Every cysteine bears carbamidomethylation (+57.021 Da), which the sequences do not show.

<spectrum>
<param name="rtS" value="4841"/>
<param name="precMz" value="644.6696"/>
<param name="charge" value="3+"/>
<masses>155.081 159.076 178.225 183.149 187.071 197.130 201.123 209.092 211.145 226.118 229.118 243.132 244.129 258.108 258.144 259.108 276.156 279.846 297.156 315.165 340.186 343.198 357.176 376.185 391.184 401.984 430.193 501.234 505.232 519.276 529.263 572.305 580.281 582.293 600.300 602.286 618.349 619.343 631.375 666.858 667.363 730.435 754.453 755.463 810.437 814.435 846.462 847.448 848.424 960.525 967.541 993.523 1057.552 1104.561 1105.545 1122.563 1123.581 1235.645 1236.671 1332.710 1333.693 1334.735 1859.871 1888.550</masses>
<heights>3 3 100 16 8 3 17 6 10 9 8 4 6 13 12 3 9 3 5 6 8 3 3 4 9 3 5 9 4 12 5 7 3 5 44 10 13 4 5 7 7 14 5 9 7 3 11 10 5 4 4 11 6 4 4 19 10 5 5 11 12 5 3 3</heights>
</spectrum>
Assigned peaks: y2 +EK (276.156); y3 +D (391.184); y4 +K (519.276); y5 +V (618.349); y7 +DI (846.462); y8 +F (993.523); y9 +E (1122.563); y10 +I (1235.645); y11 +P (1332.710); y11(2+) (666.858); b2 +DK (244.129); b3 +A (315.165); b4 +D (430.193); b5 +A (501.234); b6 +V (600.300); b8 +PI (810.437); y2-H2O (258.144); y9-H2O (1104.561); y9-NH3 (1105.545); b2-H2O (226.118); b3-H2O (297.156); b6-H2O (582.293); a6 (572.305); internal ADA (258.108); internal PIE (340.186); internal VKD (343.198); internal ADAV (357.176); internal FDI (376.185); internal IEFD (505.232); internal PIEFD (602.286); y11(2+)+i (667.363)
Rank 1: DKADAVPIEFDIVKDEK, 0.99
Mass error: -0.9 ppm
Intensity explained: 49%
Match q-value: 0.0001
Observed mass: 1930.987 Da
Stretches of unproven order: D1-K2, D11-I12, E16-K17

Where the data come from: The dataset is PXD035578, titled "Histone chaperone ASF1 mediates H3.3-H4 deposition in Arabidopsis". The sample originates from Arabidopsis thaliana. The sample: strain: Col-0; method: IP-MS, 140 min gradient, Orbitrap. Enzyme used for proteolysis: trypsin. Fragmentation type: HCD.